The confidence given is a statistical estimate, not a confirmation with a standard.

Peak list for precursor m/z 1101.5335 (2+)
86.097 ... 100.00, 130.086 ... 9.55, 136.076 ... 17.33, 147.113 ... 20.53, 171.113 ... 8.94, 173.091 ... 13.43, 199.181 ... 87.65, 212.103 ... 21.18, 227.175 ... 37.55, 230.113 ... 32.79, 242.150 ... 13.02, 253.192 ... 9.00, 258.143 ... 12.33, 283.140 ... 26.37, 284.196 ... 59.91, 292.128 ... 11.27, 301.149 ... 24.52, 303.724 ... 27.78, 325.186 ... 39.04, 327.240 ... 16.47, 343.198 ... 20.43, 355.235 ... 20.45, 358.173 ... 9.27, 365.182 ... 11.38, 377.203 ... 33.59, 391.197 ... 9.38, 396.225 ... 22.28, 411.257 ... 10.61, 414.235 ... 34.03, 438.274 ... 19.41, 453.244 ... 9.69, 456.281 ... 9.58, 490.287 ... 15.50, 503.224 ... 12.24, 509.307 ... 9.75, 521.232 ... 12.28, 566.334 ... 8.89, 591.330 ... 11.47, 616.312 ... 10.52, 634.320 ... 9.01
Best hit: LIGATAGYVGYDDNSNTLTEK - 90%
Modifications: none | Elemental formula: C95H148N24O36 | Bonds covered: 8 of 20 | Source protein: ATP-binding subunit ClpA (ClpA) (FTRO_0080070, A0A3F3H4L1) | Location: 504-524 | Species: Fructobacillus tropaeoli
Peak labels: 147.11 (y1); 377.20 (y3); 490.29 (y4); 591.33 (y5); 227.18 (b2); 284.20 (b3); 355.24 (b4); 456.28 (b5); 130.09 (y1-17); 258.14 (y2-18); 438.27 (b5-18); 509.31 (b6-18); 566.33 (b7-18); 199.18 (a2); 327.24 (a4); 171.11 (int IG); 173.09 (int AT); 212.10 (int GAT-18); 230.11 (int GAT); 242.15 (int IGA); 292.13 (int AGY); 301.15 (int GATA); 343.20 (int IGAT); 391.20 (int AGYV); 86.10 (imm(L/I)); 136.08 (imm(Y))

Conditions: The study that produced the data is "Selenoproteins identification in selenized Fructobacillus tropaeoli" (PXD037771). Organism of origin: Fructobacillus tropaeoli. Cell-free extract separated by SEC (Superdex 200) with ICP-MS detection of Se; main peak collected, reduced (DTT), alkylated (iodoacetamide), trypsin digested on filter; nanoLC C18 90 min gradient, Q Exactive HF MS/MS. Sample details: strain: CRL 2034; material: cell-free extract; medium: MRSf; time: 24 h growth; extract: size-exclusion chromatography selenium peak fraction, trypsin digest. Digestion of the proteins employed trypsin. The instrument in this experiment was Q Exactive HF; ions were fragmented by HCD.